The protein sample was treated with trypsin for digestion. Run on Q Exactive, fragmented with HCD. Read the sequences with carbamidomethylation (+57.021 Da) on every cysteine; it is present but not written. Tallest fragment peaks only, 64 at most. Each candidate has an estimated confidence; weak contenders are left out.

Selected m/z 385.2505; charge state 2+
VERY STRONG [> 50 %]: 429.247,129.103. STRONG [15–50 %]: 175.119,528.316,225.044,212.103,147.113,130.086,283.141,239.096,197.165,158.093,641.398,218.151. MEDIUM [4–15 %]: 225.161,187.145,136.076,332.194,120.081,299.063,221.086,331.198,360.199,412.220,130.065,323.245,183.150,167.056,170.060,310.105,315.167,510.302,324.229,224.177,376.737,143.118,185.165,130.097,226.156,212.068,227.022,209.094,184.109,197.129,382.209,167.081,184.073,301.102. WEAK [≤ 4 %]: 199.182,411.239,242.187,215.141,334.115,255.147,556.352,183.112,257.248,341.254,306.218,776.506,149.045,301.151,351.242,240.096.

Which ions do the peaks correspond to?
y1 +K 147.113, y2 +A 218.151, y3 +N 332.194, y4 +P 429.247, y5 +V 528.316, y6 +L 641.398, b2 +KL 242.187, b3 +V 341.254, y1-18 129.103, y1-17 130.086, y3-17 315.167, y4-18 411.239, y4-17 412.220, b2-18 224.177, b2-17 225.161, b3-18 323.245, b3-17 324.229, prec-17(2+) 376.737, PNA internal 283.141, VPNA internal 382.209

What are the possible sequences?
KLVPNAK, probability 99%

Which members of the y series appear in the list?
y1, y2, y3, y4, y5 and y6.